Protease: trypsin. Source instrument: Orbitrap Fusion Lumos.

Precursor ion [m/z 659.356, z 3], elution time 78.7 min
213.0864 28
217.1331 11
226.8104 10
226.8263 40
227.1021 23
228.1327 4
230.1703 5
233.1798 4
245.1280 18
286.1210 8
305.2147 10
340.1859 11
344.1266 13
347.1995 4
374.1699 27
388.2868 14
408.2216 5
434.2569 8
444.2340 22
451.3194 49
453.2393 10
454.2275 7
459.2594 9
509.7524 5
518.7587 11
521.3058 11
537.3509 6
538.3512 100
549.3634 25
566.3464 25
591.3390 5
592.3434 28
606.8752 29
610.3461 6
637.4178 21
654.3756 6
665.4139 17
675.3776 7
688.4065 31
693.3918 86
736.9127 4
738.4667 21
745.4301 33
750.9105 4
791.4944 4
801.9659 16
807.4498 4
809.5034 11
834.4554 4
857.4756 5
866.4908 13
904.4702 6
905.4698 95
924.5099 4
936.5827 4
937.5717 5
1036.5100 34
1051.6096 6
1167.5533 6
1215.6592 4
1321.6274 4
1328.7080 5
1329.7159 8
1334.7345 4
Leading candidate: [TMTpro]-CIATPDMMATVSK[TMTpro] (prob. 0.99)
Modifications: a TMTpro tag on the N-terminus and a TMTpro tag on K13
Calculated mass: 1975.0438 Da
Cleavages seen: 11 of 12
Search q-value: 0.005
Neutral mass: 1975.046 Da
Stretches of unproven order: P5-D6
Peak annotations: y2 538.3512, b6 905.4698, b4 693.3918, y1 451.3194, b7 1036.5100, b3 592.3434, internal-PD 213.0864, y4 738.4667, y3 637.4178, internal-PDM 344.1266, y5 809.5034, b2 521.3058, tag ion 305.2147, b4-H2O 675.3776, b8 1167.5533, b1 408.2216, y5-H2O 791.4944, b10-H2O 1321.6274